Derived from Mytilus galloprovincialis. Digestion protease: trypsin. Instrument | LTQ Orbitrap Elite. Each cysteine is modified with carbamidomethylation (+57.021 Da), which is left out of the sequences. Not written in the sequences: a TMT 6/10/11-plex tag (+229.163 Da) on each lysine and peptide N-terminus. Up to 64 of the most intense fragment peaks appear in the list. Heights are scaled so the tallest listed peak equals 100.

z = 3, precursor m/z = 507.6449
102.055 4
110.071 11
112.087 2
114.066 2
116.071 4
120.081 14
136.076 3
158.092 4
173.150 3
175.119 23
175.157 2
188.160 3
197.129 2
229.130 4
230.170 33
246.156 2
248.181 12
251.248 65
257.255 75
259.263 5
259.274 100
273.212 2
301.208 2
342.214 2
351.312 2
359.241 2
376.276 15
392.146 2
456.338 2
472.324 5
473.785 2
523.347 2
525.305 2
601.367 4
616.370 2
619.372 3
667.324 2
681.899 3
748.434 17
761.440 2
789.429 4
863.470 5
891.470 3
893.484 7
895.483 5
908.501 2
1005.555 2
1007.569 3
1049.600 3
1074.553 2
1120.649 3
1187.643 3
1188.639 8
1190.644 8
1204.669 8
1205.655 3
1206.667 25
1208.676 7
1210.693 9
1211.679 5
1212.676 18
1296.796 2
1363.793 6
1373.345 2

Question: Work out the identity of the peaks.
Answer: 175.119 y1 +R; 246.156 y2 +A; 359.241 y3 +L; 472.324 y4 +I; 601.367 y5 +E; 748.434 y6 +F; 863.470 y7 +D; 301.208 b1 +A; 1049.600 b5; 525.305 b5++; 158.092 y1-NH3; 229.130 y2-NH3; 342.214 y3-NH3; 273.212 a1; 102.055 imm. E; 112.087 imm. R-NH3; 120.081 imm. F; 230.170 whole tag

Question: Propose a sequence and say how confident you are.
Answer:
1) AKDFEILAR 99%

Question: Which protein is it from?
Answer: Dynein heavy chain, axonemal (MGAL_10B085379, A0A8B6GIW3), residues 789 to 797 (other genes whose proteins hold it: 3).

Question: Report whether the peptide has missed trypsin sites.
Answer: Yes, 1: after K2.

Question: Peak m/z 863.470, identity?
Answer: The annotation at m/z 863.470 is y7, which stands for the last 7 residues (DFEILAR), charge 1+.

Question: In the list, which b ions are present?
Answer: b1 and b5.